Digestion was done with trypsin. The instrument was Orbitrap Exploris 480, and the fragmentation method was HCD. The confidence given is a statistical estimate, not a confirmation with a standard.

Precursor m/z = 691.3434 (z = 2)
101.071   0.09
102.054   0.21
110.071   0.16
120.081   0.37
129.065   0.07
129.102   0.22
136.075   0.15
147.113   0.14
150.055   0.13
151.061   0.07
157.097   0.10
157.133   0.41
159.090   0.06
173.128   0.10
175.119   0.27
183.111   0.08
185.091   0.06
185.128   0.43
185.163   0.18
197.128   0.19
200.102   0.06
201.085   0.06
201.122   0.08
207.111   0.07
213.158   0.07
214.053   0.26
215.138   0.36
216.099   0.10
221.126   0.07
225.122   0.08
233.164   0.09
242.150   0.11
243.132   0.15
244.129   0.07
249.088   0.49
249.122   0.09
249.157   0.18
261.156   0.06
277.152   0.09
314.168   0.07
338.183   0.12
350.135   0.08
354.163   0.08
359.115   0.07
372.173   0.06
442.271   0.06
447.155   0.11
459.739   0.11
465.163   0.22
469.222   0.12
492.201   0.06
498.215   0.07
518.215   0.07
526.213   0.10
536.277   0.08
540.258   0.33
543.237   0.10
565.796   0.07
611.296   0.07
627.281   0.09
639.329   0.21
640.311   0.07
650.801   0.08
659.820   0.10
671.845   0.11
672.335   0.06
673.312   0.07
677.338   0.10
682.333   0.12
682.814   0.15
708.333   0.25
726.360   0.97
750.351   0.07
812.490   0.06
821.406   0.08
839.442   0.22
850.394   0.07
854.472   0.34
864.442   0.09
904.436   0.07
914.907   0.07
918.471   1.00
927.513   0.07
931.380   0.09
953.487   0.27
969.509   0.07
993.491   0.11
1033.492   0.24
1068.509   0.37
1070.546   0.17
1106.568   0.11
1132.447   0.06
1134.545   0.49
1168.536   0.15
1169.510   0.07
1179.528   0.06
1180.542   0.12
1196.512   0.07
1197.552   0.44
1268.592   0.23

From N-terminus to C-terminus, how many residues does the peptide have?
Its length is 12 residues.

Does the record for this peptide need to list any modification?
No, there is none to report.

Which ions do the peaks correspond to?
{"y1": 175.12, "y2": 338.18, "y3": 469.22, "y4": 540.26, "y5": 639.33, "y6": 726.36, "y7": 839.44, "y8": 953.49, "y9": 1068.51, "y10": 1197.55, "y11": 1268.59, "b2": 185.13, "b3": 314.17, "b5": 543.24, "b5-17": 526.21, "a2": 157.13, "prec-18^2": 682.33, "imm. E": 102.05, "imm. Y": 136.08}

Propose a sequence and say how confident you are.
1. IAEDNLSVAMYR (high)
Probable second peptide in the scan: TM[+15.9949]TDPLGDM[+15.9949]LTR, charge 2, m/z 691.81; its peaks: b2 249.09, b3 350.14, b4 465.16, y6 708.33, y8 918.47, y9 1033.49, y10 1134.55